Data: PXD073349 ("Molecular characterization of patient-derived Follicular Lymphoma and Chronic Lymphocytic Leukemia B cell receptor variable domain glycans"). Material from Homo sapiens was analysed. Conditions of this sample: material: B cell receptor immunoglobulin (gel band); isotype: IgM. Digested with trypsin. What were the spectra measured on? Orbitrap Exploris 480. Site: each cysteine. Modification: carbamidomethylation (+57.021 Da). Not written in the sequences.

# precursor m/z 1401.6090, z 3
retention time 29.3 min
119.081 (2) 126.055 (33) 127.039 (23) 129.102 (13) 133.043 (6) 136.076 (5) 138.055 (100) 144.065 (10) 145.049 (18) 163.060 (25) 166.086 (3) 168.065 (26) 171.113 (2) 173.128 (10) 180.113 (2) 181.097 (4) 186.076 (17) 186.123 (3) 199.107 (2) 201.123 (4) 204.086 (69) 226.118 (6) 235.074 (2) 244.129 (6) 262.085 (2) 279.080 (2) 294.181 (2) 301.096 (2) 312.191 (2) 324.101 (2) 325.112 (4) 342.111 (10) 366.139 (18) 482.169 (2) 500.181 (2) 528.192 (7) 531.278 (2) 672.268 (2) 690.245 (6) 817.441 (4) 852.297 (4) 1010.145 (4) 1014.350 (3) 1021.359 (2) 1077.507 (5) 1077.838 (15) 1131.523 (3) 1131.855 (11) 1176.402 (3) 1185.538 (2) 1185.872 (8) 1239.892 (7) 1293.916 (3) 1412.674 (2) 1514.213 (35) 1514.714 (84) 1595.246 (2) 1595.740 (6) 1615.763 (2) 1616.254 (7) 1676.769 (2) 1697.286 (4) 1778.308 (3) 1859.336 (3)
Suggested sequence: TVDKSTGKPTLYN(HexNAc2Hex6)VSLVM(ox)SDTAGTCY (90%)
Mods: an N-glycan of composition HexNAc2Hex6 on N13 and oxidation on M18
Intensity explained: 72%
Precursor neutral mass: 4201.805 Da
Order not fixed by the main ion series: T1-V2, D3-S5, T6-K8, P9-V17, M18-D20, T21-A22, G23-T24, C25-Y26
Fragment matches:
imm(C(cam))	133.04
imm(Y)	136.08
ox HexNAc fragment	138.06
ox HexNAc fragment	144.07
ox HexNAc-2H2O	168.07
int PT-CO	171.11
a2	173.13
int PT-H2O	181.10
ox HexNAc-H2O	186.08
int GK	186.12
int PT	199.11
b2	201.12
ox HexNAc	204.09
int M(ox)S	235.07
int DK	244.13
int TC	262.09
int PTL-H2O	294.18
int PTL	312.19
y2-H2O	324.10
y2	342.11
ox HexHexNAc	366.14
y4-H2O	482.17
y4	500.18
ox Hex2HexNAc	528.19
b5	531.28
y6	672.27
b8	817.44
y9	1021.36
Y2 3+	1077.51
Y2 3+ isotope	1077.84
Y3 3+	1131.52
Y3 3+ isotope	1131.86
Y4 3+	1185.54
Y0 2+	1412.67
Y1 2+	1514.21
Y1 2+ isotope	1514.71
Y2 2+	1615.76
Y2 2+ isotope	1616.25